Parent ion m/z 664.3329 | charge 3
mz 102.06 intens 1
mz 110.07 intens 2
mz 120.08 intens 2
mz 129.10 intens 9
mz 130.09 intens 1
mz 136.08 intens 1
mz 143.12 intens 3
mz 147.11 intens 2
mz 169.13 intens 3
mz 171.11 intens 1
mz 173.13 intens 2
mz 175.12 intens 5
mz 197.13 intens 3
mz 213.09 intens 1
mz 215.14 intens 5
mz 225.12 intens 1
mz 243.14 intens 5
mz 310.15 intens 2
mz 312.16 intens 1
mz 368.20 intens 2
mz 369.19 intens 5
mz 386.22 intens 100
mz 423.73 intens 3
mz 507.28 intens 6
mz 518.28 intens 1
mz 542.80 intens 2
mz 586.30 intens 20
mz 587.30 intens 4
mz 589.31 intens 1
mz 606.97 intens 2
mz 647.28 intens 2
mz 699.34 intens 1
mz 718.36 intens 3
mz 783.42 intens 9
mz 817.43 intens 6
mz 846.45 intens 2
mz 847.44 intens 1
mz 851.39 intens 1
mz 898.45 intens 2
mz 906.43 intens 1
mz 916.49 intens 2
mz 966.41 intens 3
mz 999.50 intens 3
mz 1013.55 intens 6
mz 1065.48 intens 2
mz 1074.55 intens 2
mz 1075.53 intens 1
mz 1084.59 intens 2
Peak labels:
102.06,E immonium
110.07,H immonium
120.08,F immonium
129.10,y1-H2O+
130.09,y1-NH3+
147.11,y1+
310.15,b3+
606.97,y15+++
699.34,b6+
851.39,y7+
966.41,y8+
1065.48,y9+
Call: TAHLEFKVVDETVDMEK
Probability correct: 0.90
Formula: C87H139N21O30S
Precursor mass error: +2.6 ppm
Matched intensity: 12%
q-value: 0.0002
Neutral mass: 1989.977 Da
Residues the ladder does not order: T1-A2, L4-F6, K7-V8, E11-E16
Probable second peptide in the scan: ELAPVVEAGWQK, 2+, precursor 663.86. Ions: b2+ 243.14, y4+ 518.28, y5+ 589.31, y6+ 718.36, y7+ 817.43, y8+ 916.49, y9+ 1013.55, y10+ 1084.59

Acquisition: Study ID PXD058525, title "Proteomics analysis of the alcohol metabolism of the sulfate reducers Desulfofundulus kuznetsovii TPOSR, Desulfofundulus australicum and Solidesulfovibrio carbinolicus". Conditions of this sample: material: cells; genotype: wild type; treatment: electron donor: ethanol; dose: 20 mM; medium: sulfate basal medium with cobalt and vitamin B12; time: mid-exponential phase. The peptides result from digestion with trypsin. Setup: Orbitrap Exploris 480, HCD.